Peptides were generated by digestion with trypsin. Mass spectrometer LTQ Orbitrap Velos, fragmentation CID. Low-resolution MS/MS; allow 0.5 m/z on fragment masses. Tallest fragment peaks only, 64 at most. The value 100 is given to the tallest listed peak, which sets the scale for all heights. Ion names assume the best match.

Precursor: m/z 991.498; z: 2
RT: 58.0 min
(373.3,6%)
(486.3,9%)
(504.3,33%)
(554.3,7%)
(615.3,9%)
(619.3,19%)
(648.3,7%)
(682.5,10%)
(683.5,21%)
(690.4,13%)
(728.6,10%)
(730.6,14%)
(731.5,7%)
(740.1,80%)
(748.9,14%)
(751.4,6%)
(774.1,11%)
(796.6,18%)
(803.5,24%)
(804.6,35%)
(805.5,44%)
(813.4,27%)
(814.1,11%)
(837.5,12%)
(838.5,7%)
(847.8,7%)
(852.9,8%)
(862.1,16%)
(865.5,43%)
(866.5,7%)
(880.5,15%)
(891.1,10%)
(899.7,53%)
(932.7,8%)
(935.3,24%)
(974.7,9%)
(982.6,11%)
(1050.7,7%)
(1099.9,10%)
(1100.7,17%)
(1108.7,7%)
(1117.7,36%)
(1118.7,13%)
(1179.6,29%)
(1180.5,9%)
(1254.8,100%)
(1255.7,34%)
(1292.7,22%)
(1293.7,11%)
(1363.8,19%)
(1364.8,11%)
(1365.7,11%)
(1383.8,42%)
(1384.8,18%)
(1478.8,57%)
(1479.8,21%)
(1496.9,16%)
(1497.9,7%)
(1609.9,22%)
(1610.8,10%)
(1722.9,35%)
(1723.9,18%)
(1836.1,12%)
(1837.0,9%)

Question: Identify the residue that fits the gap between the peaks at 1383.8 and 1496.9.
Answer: The difference is 113.1, which corresponds to leucine or isoleucine (L/I), residue mass 113.1.

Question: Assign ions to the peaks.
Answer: y11 1254.8, b14 2+ or y13-H2O 2+ 740.1, b14 1478.8, y16 2+ 899.7, b15 2+ 805.5, b8 865.5, y12 1383.8, y10 1117.7, y14-H2O 2+ 804.6, b16 1722.9, y11 iso1 1255.7, y4 504.3, b11 1179.6, y14 2+ 813.4, y17 2+ 935.3, y7 803.5, b12 1292.7, b15 1609.9, y12-H2O 2+ 683.5, b13 1363.8, y12 iso1 1384.8, y10-NH3 1100.7, y13 1496.9, b16 2+ or y15-H2O 2+ 862.1, y13 2+ 748.9, y10 iso1 1118.7, y6 690.4, b17 1836.1, a8 837.5, b13 iso1 1364.8, b12 iso1 1293.7, p-H2O 2+ 982.6, b7 728.6, b15 iso1 1610.8, b13 2+ 682.5, b11 iso1 1180.5, b5 486.3, b17 iso1 1837.0, y8 932.7, b16-H2O 2+ 852.9, y13 iso1 1497.9, b10 1050.7, b8 iso1 866.5, y3 373.3

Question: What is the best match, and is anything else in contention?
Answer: IAGDELEHQGELADMIIK
Confidence: very strong, 99%

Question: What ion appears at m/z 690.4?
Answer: m/z 690.4, ion y6, the last 6 residues (ADMIIK), charge 1+.

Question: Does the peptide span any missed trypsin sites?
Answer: No missed cleavages.

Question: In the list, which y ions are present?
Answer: y3, y4, y6, y7, y8, y10, y11, y12, y13, y14, y16 and y17.